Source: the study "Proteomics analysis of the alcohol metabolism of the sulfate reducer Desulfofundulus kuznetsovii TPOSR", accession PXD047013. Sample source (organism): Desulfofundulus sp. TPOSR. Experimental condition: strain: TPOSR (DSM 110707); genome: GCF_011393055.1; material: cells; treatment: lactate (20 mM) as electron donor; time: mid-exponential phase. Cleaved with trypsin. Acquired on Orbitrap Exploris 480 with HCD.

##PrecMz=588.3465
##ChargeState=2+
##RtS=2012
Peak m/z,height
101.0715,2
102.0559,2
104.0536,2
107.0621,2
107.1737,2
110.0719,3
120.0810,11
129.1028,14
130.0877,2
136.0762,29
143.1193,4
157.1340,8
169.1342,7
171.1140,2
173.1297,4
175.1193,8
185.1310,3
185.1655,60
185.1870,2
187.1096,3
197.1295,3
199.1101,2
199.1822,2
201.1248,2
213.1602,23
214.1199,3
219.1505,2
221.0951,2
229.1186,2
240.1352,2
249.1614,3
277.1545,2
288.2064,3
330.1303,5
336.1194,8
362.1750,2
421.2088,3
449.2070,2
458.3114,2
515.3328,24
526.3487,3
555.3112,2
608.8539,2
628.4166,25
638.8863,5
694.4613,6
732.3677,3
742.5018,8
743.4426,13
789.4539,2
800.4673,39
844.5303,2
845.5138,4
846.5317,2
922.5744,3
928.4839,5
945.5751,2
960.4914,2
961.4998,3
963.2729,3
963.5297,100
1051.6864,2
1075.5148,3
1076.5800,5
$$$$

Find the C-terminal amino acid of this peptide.
Residue: arginine (R).

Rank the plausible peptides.
VIYGDLGAVLR
Posterior probability: 99%
Other possibilities: n/a

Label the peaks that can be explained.
- Y immonium, 136.0762
- int(LG-28), 143.1193
- int(LG), 171.1140
- y1, 175.1193
- a2, 185.1655
- int(DL-28), 201.1248
- b2, 213.1602
- int(YG), 221.0951
- int(DL), 229.1186
- int(IY-28), 249.1614
- int(IY), 277.1545
- y2, 288.2064
- int(YGD), 336.1194
- int(IYGD), 449.2070
- y4, 458.3114
- y5, 515.3328
- y6, 628.4166
- y7, 743.4426
- y8, 800.4673
- y9, 963.5297

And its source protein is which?
non-specific serine/threonine protein kinase (SAMN02745219_01301, A0A1M6EVT3, Desulfofundulus thermosubterraneus), residues 85 to 95.

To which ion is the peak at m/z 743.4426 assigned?
Ion y7 is the peak at m/z 743.4426: the last 7 residues (DLGAVLR), charge 1+.

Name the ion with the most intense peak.
m/z 963.5297 is y9: the last 9 residues (YGDLGAVLR), charge 1+.

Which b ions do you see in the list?
b2.